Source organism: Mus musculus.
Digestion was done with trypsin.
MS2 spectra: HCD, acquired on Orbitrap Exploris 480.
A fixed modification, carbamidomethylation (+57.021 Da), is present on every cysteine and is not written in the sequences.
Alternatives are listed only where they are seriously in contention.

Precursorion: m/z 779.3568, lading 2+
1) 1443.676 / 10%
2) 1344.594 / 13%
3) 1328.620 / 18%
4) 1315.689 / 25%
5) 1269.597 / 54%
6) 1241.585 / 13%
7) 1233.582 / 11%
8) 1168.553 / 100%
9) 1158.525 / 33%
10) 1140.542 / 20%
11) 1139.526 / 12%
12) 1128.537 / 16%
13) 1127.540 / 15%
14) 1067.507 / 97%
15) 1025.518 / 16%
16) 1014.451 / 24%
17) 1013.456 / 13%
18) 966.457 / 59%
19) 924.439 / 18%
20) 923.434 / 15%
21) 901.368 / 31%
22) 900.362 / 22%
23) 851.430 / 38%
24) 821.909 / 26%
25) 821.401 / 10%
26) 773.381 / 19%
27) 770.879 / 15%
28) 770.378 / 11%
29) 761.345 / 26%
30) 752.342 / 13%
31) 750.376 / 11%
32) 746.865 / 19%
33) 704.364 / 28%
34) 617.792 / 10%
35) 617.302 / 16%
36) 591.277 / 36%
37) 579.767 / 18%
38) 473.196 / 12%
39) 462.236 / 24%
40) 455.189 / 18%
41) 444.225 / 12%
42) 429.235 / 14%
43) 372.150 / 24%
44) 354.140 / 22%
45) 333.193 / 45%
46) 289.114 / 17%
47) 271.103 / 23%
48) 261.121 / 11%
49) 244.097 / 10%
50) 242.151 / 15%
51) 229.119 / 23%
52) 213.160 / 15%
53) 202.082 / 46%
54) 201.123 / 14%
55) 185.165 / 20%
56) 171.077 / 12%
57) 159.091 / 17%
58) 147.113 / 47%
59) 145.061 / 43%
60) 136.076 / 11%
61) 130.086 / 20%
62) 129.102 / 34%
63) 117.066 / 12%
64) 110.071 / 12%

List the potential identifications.
SGGSTTTDFLEEWK
Probability: 99%

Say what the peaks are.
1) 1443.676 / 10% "?"
2) 1344.594 / 13% "?"
3) 1328.620 / 18% "?"
4) 1315.689 / 25% "?"
5) 1269.597 / 54% "y10"
6) 1241.585 / 13% "?"
7) 1233.582 / 11% "?"
8) 1168.553 / 100% "y9"
9) 1158.525 / 33% "?"
10) 1140.542 / 20% "?"
11) 1139.526 / 12% "?"
12) 1128.537 / 16% "?"
13) 1127.540 / 15% "?"
14) 1067.507 / 97% "y8"
15) 1025.518 / 16% "?"
16) 1014.451 / 24% "?"
17) 1013.456 / 13% "?"
18) 966.457 / 59% "y7"
19) 924.439 / 18% "?"
20) 923.434 / 15% "?"
21) 901.368 / 31% "?"
22) 900.362 / 22% "?"
23) 851.430 / 38% "y6"
24) 821.909 / 26% "?"
25) 821.401 / 10% "?"
26) 773.381 / 19% "?"
27) 770.879 / 15% "?"
28) 770.378 / 11% "?"
29) 761.345 / 26% "?"
30) 752.342 / 13% "?"
31) 750.376 / 11% "?"
32) 746.865 / 19% "?"
33) 704.364 / 28% "y5"
34) 617.792 / 10% "?"
35) 617.302 / 16% "?"
36) 591.277 / 36% "y4"
37) 579.767 / 18% "?"
38) 473.196 / 12% "b6-H2O"
39) 462.236 / 24% "y3"
40) 455.189 / 18% "?"
41) 444.225 / 12% "y3-H2O"
42) 429.235 / 14% "?"
43) 372.150 / 24% "b5-H2O"
44) 354.140 / 22% "?"
45) 333.193 / 45% "y2"
46) 289.114 / 17% "b4"
47) 271.103 / 23% "b4-H2O"
48) 261.121 / 11% "a4"
49) 244.097 / 10% "?"
50) 242.151 / 15% "?"
51) 229.119 / 23% "?"
52) 213.160 / 15% "?"
53) 202.082 / 46% "b3"
54) 201.123 / 14% "?"
55) 185.165 / 20% "?"
56) 171.077 / 12% "?"
57) 159.091 / 17% "W immonium"
58) 147.113 / 47% "y1"
59) 145.061 / 43% "b2"
60) 136.076 / 11% "?"
61) 130.086 / 20% "y1-NH3"
62) 129.102 / 34% "y1-H2O"
63) 117.066 / 12% "a2"
64) 110.071 / 12% "?"

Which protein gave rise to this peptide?
PRKC apoptosis WT1 regulator protein (Pawr, Q925B0), residues 8 to 21.

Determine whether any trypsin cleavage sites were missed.
No site was missed.

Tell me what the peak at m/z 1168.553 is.
m/z 1168.553 is labelled y9, which refers to the last 9 residues (TTDFLEEWK), charge 1+.